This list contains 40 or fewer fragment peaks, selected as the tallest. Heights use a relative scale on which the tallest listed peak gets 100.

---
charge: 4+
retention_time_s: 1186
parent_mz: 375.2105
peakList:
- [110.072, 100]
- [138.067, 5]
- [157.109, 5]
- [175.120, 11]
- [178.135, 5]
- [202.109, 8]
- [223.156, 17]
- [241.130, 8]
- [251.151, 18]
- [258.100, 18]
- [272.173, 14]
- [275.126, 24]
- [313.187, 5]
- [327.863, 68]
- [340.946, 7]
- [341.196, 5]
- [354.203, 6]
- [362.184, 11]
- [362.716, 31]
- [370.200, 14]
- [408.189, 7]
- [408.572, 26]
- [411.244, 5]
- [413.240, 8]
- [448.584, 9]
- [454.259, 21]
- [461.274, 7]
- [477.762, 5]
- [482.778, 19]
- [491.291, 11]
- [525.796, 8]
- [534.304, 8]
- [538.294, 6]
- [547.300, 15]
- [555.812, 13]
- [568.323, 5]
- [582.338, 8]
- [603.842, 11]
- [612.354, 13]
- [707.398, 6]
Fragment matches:
- y1, 175.120
- y2, 272.173
- y6++, 362.716
- y8++, 491.291
- y8+++, 327.863
- y9++, 555.812
- y10++, 612.354
- y10+++, 408.572
- y11+++, 454.259
- y11++++, 340.946
- b2, 275.126
- b2++, 138.067
- y1-H2O, 157.109
- y3-NH3, 411.244
- y6-NH3, 707.398
- y6-NH3++, 354.203
- y8-NH3++, 482.778
- y9-NH3++, 547.300
- y10-NH3++, 603.842
- b3-H2O, 370.200
- int(HL-CO), 223.156
- int(HL), 251.151
- H immonium, 110.072
- y11++++ isotope, 341.196
Assignment: HHLETRPAQRPR
Probability: 99%
Formula: C63H104N26O17
Calculated mass: 1496.8073 Da
Cleavages seen: 7 of 11
Protein match: Tyrosine 3-monooxygenase (TH, P07101)
Protein positions: 142-153
Species: Homo sapiens

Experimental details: Sample species: Homo sapiens. The spectra were recorded with HCD fragmentation.